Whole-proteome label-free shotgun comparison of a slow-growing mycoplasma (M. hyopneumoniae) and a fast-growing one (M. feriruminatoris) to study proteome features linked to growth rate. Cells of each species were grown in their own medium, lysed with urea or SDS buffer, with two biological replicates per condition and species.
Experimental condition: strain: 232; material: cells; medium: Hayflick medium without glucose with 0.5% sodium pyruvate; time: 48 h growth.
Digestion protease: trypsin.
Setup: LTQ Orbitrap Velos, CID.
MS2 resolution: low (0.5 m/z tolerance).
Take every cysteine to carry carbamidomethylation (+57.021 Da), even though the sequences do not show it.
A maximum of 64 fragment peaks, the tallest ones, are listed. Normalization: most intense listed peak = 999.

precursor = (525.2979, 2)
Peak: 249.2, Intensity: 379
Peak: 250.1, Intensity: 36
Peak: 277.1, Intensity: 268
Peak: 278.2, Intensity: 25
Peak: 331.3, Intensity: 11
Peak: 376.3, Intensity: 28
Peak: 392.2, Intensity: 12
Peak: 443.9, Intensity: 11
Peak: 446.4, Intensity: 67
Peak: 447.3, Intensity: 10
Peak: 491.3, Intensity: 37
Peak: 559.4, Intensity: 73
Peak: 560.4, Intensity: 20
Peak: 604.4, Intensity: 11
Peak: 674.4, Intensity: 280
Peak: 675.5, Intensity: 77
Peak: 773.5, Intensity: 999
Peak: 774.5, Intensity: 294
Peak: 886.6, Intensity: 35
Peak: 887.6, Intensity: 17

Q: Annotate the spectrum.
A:
773.5 y7
249.2 a2
774.5 b7
674.4 y6
277.1 b2
675.5 y6 iso1
559.4 y5
446.4 y4
491.3 b4
886.6 y8
376.3 b3
560.4 y5 iso1
887.6 y8 iso1
604.4 b5
447.3 y4 iso1

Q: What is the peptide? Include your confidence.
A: YLVDLGLEK - 99%

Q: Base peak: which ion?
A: m/z 773.5 represents y7, namely the last 7 residues (VDLGLEK), charge 1+.

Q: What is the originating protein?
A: Phosphotriesterase-related protein (mhp389, Q600R5, Mesomycoplasma hyopneumoniae), residues 255 to 263.